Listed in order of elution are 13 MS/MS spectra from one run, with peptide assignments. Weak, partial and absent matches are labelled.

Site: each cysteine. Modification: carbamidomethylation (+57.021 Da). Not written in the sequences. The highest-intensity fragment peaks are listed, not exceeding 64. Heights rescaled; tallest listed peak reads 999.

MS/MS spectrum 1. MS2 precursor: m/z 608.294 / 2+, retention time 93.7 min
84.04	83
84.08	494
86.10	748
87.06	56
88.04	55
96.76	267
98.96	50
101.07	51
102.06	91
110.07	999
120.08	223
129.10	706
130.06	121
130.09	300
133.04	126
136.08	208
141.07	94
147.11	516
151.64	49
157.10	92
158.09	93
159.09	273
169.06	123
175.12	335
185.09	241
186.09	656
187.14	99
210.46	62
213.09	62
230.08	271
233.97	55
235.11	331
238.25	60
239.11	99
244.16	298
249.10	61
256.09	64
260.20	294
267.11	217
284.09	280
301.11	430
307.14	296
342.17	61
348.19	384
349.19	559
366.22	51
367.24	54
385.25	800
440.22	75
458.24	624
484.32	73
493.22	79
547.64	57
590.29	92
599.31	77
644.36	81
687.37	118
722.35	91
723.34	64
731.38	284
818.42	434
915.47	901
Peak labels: 86.10 = Imm-L/I, 87.06 = Imm-N, 88.04 = Imm-D, 133.04 = Imm-C(cam), 158.09 = a2, 169.06 = b2-17, 175.12 = y1, 186.09 = b2, 284.09 = b3-17, 301.11 = b3, 385.25 = y3, 458.24 = y8^2, 484.32 = y4, 644.36 = y5, 731.38 = y6, 818.42 = y7, 915.47 = y8
Assignment: ANDPSSCVPIR
Conf.: confident
Calculated mass: 1214.5714 Da | Intensity explained: 41%

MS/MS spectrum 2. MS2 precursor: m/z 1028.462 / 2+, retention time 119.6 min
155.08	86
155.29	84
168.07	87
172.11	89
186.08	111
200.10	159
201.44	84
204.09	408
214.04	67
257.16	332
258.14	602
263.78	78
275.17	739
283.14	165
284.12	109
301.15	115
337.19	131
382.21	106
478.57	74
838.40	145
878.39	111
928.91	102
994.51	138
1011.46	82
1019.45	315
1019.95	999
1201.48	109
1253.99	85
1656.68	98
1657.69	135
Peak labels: 155.08 = internal PG, 172.11 = a2, 200.10 = b2, 257.16 = y2-18, 258.14 = y2-17, 275.17 = y2, 283.14 = b3-18, 284.12 = b3-17, 301.15 = b3, 382.21 = b4-18, 838.40 = y7, 878.39 = y15^2, 928.91 = y16^2, 994.51 = y8, 1019.45 = precursor-18^2, 1019.95 = precursor-17^2, 1201.48 = b11-17
Assignment: QATVGDCNTDRPGFFDQK
Conf.: fairly confident
Calculated mass: 2054.9116 Da | Intensity explained: 74%

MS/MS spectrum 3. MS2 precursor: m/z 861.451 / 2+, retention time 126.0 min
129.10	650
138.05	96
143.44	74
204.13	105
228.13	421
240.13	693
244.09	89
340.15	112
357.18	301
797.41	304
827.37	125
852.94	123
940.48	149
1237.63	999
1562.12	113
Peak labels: 129.10 = y1-18, 204.13 = y2, 228.13 = b2, 244.09 = internal NE, 340.15 = b3-17, 357.18 = b3, 852.94 = precursor-17^2, 1237.63 = y11
Assignment: INEKPSIITEYETGK
Conf.: fairly confident
Calculated mass: 1720.8883 Da | Intensity explained: 64%

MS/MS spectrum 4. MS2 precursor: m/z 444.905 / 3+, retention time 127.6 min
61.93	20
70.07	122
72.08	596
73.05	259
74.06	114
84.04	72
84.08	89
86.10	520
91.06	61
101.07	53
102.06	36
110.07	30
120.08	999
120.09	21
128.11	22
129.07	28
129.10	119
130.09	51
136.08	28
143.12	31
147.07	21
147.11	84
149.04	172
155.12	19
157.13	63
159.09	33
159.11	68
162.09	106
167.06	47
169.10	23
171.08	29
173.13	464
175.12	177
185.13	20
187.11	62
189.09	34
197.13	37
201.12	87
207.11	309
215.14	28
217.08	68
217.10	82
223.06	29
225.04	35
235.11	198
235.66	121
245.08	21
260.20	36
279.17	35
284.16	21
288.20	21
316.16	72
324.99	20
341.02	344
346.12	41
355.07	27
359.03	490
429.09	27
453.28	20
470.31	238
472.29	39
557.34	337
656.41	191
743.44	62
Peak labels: 72.08 = Imm-V, 74.06 = a1, 84.04 = Imm-E-18, 84.08 = Imm-K-17, 86.10 = Imm-L/I, 102.06 = Imm-E, 173.13 = a2, 175.12 = y1, 201.12 = b2, 284.16 = b3-18, 346.12 = internal TDE
Assignment: TVTDEIEELKR
Conf.: tentative
Probably co-isolated: FSVSPVVR [z=2] - 235.11 = b2, 470.31 = y4, 557.34 = y5, 656.41 = y6, 743.44 = y7

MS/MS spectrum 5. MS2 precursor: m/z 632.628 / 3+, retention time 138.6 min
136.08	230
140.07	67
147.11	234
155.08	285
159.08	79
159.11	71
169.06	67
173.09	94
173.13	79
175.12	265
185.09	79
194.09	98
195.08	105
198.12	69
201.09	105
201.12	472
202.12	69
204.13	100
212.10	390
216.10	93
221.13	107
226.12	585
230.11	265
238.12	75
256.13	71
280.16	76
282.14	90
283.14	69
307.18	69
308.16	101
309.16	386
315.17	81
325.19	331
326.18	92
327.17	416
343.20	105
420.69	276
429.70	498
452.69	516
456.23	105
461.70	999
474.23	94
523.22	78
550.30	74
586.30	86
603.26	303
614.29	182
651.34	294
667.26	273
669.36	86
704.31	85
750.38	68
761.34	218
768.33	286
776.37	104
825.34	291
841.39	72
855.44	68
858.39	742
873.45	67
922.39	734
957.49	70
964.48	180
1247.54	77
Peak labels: 155.08 = internal PG, 159.08 = internal GT, 175.12 = y1, 198.12 = internal PQ-28, 202.12 = a2, 212.10 = b2-18, 216.10 = internal GTG, 226.12 = internal PQ, 230.11 = b2, 238.12 = internal GTP-18, 256.13 = internal GTP, 309.16 = internal PQT-18, 325.19 = b3-18, 327.17 = internal PQT, 343.20 = b3, 429.70 = y8-64^2, 452.69 = y8-18^2, 461.70 = y8^2, 474.23 = internal PQTF, 550.30 = b5-18, 603.26 = y5-64, 651.34 = b6-18, 667.26 = y5, 669.36 = b6, 704.31 = y6-64, 761.34 = y7-64, 825.34 = y7, 855.44 = b8-18, 858.39 = y8-64, 873.45 = b8, 922.39 = y8
Assignment: QTIPQTFGTPGTGCQM(ox)R
Conf.: confident
Calculated mass: 1894.8666 Da | Intensity explained: 68%

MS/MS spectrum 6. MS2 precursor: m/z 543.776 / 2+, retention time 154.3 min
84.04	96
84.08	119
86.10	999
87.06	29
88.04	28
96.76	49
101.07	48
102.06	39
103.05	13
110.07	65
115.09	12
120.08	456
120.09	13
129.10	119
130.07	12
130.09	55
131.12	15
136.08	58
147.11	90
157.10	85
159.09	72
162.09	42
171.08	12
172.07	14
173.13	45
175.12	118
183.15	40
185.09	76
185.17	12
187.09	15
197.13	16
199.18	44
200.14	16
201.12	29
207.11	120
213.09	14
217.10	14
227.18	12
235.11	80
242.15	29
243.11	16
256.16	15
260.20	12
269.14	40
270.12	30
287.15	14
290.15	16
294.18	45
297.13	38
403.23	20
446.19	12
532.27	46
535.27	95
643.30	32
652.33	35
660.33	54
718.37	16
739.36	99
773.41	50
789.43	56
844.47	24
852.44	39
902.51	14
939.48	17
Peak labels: 84.04 = Imm-E-18, 84.08 = Imm-K-17, 86.10 = Imm-L/I, 101.07 = Imm-Q, 102.06 = Imm-E, 120.08 = Imm-F, 129.10 = y1-18, 130.09 = y1-17, 147.11 = y1, 173.13 = internal SI-28, 201.12 = internal SI, 207.11 = a2, 217.10 = b2-18, 235.11 = b2, 294.18 = y2, 446.19 = internal STQE, 652.33 = y5, 739.36 = y6, 852.44 = y7, 939.48 = y8
Assignment: FSISTQEFK
Conf.: confident
Calculated mass: 1085.5393 Da | Intensity explained: 63%

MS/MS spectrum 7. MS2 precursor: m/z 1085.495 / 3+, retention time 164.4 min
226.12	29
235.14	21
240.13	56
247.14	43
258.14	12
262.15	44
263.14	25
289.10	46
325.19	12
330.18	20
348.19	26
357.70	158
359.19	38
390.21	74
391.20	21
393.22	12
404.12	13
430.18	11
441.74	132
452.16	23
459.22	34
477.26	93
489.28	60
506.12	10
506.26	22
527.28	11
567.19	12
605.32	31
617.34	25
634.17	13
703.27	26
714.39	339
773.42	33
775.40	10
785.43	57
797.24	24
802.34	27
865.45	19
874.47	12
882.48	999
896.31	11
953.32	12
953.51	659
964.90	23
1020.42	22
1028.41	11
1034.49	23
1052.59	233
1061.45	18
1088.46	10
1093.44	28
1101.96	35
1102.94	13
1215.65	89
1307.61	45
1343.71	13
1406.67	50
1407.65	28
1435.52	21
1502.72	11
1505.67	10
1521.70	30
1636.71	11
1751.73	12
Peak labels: 226.12 = internal PQ, 235.14 = internal YV-28, 240.13 = internal APA, 247.14 = b2, 258.14 = internal EK, 262.15 = y2, 263.14 = internal YV, 289.10 = internal CQ, 325.19 = internal PQV, 330.18 = b3-18, 348.19 = b3, 357.70 = y6^2, 359.19 = internal TEK, 390.21 = y3, 391.20 = internal QYV, 393.22 = y7^2, 404.12 = internal DCQ, 430.18 = internal PATC, 441.74 = y8^2, 452.16 = internal CQY, 459.22 = b4-18, 477.26 = y9^2, 489.28 = y4, 506.26 = internal FTEK, 567.19 = internal DCQY, 617.34 = y5, 714.39 = y6, 773.42 = b7, 785.43 = y7, 865.45 = y8-17, 874.47 = b8, 882.48 = y8, 953.51 = y9, 1020.42 = b18^2, 1034.49 = b9, 1052.59 = y10, 1093.44 = b19-17^2, 1101.96 = b19^2, 1215.65 = y11, 1307.61 = b12, 1343.71 = y12, 1406.67 = b13, 1521.70 = b14, 1636.71 = b15, 1751.73 = b16
Assignment: VFTEKPATCSGEVDDDCQYVAPAPQVQSR
Conf.: confident
Calculated mass: 3253.4656 Da | Intensity explained: 92%

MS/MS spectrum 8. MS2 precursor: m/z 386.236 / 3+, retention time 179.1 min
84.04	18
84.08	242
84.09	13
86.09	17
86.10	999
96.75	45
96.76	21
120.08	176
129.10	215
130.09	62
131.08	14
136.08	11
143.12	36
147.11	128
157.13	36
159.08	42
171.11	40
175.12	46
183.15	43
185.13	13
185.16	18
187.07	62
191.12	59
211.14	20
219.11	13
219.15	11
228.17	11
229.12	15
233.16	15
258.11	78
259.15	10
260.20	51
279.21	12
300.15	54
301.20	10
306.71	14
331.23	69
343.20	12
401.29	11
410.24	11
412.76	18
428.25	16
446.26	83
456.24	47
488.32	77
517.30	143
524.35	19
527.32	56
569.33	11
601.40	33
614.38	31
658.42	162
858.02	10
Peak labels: 84.08 = Imm-K-17, 86.10 = Imm-L/I, 129.10 = y1-18, 130.09 = y1-17, 147.11 = y1, 157.13 = internal AL-28, 159.08 = internal DA-28, 185.13 = internal AL, 187.07 = internal DA, 211.14 = b2-17, 228.17 = b2, 229.12 = internal ID, 258.11 = internal ADA, 259.15 = y5^2, 260.20 = y2, 300.15 = internal IDA, 331.23 = y3, 428.25 = y4-18, 446.26 = y4, 517.30 = y5, 527.32 = b5
Assignment: VKIDALADALK
Conf.: confident
Calculated mass: 1155.6863 Da | Intensity explained: 69%

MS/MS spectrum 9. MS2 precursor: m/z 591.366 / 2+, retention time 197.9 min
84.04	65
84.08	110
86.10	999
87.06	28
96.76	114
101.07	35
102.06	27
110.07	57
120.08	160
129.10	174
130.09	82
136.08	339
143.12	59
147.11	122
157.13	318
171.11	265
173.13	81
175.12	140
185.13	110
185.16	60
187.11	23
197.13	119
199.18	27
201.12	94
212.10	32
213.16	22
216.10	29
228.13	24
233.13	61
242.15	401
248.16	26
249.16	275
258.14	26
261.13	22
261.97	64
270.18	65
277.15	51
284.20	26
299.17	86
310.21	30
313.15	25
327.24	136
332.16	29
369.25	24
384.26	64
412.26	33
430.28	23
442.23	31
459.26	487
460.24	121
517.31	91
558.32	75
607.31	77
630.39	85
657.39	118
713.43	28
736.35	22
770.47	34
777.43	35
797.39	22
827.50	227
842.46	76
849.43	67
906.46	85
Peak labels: 84.08 = Imm-K-17, 86.10 = Imm-L/I, 87.06 = Imm-N, 129.10 = y1-18, 130.09 = y1-17, 143.12 = a2, 147.11 = y1, 171.11 = b2, 185.16 = internal IV-28, 197.13 = internal VP, 212.10 = internal PN, 213.16 = internal IV, 216.10 = internal NT, 242.15 = b3, 248.16 = y2, 270.18 = internal GIV, 284.20 = internal IGI, 299.17 = internal GAIG, 313.15 = internal PNT, 369.25 = internal GIVV, 384.26 = a5, 412.26 = b5, 442.23 = y4-17, 459.26 = y4, 558.32 = y5, 657.39 = y6, 770.47 = y7, 827.50 = y8
Assignment: LGAIGIVVPNTK
Conf.: confident
Calculated mass: 1180.7180 Da | Intensity explained: 56%
Probably co-isolated: ALM(ox)LEFPTDK [z=2] - 185.13 = b2, 332.16 = b3, 460.24 = y4, 607.31 = y5, 736.35 = y6, 849.43 = y7

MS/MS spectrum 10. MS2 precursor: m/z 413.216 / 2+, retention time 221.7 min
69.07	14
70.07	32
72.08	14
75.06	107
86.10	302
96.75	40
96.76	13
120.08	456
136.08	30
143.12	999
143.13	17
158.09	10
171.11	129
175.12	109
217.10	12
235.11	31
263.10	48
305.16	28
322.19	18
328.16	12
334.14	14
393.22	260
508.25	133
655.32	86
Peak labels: 86.10 = Imm-L/I, 120.08 = Imm-F, 143.12 = a2, 158.09 = y1-17, 171.11 = b2, 175.12 = y1, 235.11 = internal FD-28, 263.10 = internal FD, 305.16 = y2-17, 322.19 = y2, 328.16 = y5^2, 334.14 = internal FDA, 393.22 = y3, 508.25 = y4, 655.32 = y5
Assignment: GIFDAFR
Conf.: confident
Calculated mass: 824.4181 Da | Intensity explained: 90%

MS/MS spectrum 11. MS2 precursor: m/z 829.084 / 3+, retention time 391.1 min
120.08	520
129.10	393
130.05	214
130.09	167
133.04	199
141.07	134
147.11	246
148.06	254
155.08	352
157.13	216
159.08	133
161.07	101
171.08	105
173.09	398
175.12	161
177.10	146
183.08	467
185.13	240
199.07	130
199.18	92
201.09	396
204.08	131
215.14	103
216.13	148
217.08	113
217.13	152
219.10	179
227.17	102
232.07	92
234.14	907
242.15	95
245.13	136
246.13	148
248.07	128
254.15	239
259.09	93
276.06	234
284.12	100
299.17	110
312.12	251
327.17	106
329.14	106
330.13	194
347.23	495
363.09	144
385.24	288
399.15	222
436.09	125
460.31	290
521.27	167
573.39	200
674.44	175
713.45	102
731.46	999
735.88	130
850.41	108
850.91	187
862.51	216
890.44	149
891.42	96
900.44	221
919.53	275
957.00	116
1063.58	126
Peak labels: 120.08 = Imm-F, 130.05 = y1-18, 141.07 = b2-18, 148.06 = y1, 159.08 = b2, 201.09 = y2-18, 219.10 = y2, 327.17 = b4-18, 329.14 = y3-18, 330.13 = y3-17
Assignment: GTSVVVISPNDGIEEIANPFVQAE
Conf.: tentative
Probably co-isolated: EAESCDCLQGFQLTHSLGGGTGSGMGTLLISK [z=4] - 147.11 = y1, 234.14 = y2, 347.23 = y3, 460.31 = y4, 674.44 = y6, 731.46 = y7, 862.51 = y8, 919.53 = y9, 1063.58 = y11

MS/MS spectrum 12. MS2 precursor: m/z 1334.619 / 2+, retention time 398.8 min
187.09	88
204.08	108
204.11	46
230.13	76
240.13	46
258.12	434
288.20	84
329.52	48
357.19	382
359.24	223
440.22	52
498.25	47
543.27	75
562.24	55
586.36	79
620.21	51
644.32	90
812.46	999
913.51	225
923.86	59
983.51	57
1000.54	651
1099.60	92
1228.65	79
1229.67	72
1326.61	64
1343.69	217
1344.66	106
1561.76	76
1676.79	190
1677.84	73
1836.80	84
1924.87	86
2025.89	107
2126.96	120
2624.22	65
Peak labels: 230.13 = a2, 258.12 = b2, 288.20 = y2, 357.19 = b3, 359.24 = y3, 543.27 = b4, 586.36 = y5, 644.32 = b5, 812.46 = y7, 913.51 = y8, 983.51 = y9-17, 1000.54 = y9, 1099.60 = y10, 1228.65 = y11, 1343.69 = y12, 1676.79 = y15
Assignment: AWVWTTSCDFADEVSTPENLAIR
Conf.: confident
Calculated mass: 2667.2275 Da | Intensity explained: 73%

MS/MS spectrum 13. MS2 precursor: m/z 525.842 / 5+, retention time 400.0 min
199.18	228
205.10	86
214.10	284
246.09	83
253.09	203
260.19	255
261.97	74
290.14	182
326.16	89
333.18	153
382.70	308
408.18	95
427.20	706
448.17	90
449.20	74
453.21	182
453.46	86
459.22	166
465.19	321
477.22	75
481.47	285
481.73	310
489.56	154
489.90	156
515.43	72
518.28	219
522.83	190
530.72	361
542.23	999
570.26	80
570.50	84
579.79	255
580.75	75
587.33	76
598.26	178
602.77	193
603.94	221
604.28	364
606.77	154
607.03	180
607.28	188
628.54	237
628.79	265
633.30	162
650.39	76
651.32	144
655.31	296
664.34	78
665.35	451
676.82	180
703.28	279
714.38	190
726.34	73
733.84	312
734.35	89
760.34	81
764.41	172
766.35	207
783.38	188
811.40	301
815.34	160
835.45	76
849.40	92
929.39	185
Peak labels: 214.10 = y3^2, 246.09 = internal MN, 253.09 = internal DH, 290.14 = y2, 408.18 = y6^2, 427.20 = y3, 459.22 = b4, 465.19 = y7^2, 477.22 = b8^2, 489.56 = b12^3, 489.90 = b12^3 isotope, 530.72 = y8^2, 542.23 = y4, 570.26 = b5-18, 603.94 = y14^3, 604.28 = b15^3, 655.31 = y5, 703.28 = b6, 733.84 = b12^2, 783.38 = b13^2, 815.34 = y6, 929.39 = y7
Assignment: NSKEEDIHREIDVMNCLDHDR
Conf.: confident
Calculated mass: 2624.1707 Da | Intensity explained: 46%

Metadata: The sample was obtained from Trichoplax sp. H2. Metaproteomics of whole Trichoplax H2 animals hosting two intracellular bacterial symbionts. Pooled samples of 10 or 30 individuals were analysed to characterise symbiont physiology. No experimental contrast between conditions is designed. Recorded for this sample: material: whole animals. Digestion enzyme: trypsin. The instrument was Q Exactive, and the fragmentation method was HCD.